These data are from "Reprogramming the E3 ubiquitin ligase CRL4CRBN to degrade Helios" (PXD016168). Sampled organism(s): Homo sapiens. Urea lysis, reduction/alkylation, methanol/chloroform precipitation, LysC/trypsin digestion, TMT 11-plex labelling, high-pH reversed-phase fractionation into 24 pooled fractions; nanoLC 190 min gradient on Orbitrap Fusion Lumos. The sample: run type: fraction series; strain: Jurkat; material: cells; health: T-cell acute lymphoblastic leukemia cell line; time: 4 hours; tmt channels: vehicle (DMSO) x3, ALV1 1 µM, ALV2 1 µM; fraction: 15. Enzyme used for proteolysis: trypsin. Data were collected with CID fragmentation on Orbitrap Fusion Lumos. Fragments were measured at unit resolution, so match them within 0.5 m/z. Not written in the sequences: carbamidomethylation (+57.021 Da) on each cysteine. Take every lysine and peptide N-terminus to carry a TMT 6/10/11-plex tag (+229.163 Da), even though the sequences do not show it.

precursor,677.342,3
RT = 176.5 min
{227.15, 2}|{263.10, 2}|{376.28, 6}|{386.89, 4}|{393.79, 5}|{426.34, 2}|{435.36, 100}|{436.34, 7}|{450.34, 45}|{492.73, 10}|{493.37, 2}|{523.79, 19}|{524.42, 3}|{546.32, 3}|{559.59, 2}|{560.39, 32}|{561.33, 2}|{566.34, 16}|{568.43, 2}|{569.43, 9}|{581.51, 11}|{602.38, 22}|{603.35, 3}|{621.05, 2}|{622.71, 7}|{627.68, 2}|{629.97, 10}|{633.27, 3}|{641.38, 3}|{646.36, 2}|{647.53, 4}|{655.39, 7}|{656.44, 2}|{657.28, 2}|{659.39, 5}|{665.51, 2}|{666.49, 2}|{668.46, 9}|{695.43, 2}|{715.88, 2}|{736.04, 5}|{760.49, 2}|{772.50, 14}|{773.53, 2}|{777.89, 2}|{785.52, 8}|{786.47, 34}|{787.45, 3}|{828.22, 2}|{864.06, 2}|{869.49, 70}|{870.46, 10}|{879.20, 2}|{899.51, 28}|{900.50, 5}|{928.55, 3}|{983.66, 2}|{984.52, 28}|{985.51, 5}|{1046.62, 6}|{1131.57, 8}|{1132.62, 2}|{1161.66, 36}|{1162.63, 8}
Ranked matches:
- CGLPEIFDPPEELER, high
Calculated mass: 2029.0029 Da; Intensity explained: 79%; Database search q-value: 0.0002
Fragment matches:
{227.15, 2} none|{263.10, 2} none|{376.28, 6} none|{386.89, 4} y(6)²⁺|{393.79, 5} none|{426.34, 2} y(7)-H2O²⁺|{435.36, 100} y(7)²⁺|{436.34, 7} none|{450.34, 45} b(6)²⁺|{492.73, 10} y(8)²⁺|{493.37, 2} none|{523.79, 19} b(7)²⁺|{524.42, 3} none|{546.32, 3} y(4)|{559.59, 2} none|{560.39, 32} b(3)|{561.33, 2} b(3) 13C|{566.34, 16} y(9)²⁺|{568.43, 2} none|{569.43, 9} none|{581.51, 11} b(8)²⁺|{602.38, 22} none|{603.35, 3} none|{621.05, 2} none|{622.71, 7} none|{627.68, 2} none|{629.97, 10} b(9)²⁺|{633.27, 3} none|{641.38, 3} none|{646.36, 2} none|{647.53, 4} none|{655.39, 7} none|{656.44, 2} none|{657.28, 2} none|{659.39, 5} none|{665.51, 2} none|{666.49, 2} none|{668.46, 9} none|{695.43, 2} none|{715.88, 2} none|{736.04, 5} y(12)²⁺|{760.49, 2} none|{772.50, 14} y(6)|{773.53, 2} y(6) 13C|{777.89, 2} none|{785.52, 8} none|{786.47, 34} b(5)|{787.45, 3} b(5) 13C|{828.22, 2} none|{864.06, 2} b(13)²⁺|{869.49, 70} y(7)|{870.46, 10} y(7) 13C|{879.20, 2} none|{899.51, 28} b(6)|{900.50, 5} b(6) 13C|{928.55, 3} b(14)²⁺|{983.66, 2} none|{984.52, 28} y(8)|{985.51, 5} y(8) 13C|{1046.62, 6} b(7)|{1131.57, 8} y(9)|{1132.62, 2} y(9) 13C|{1161.66, 36} b(8)|{1162.63, 8} b(8) 13C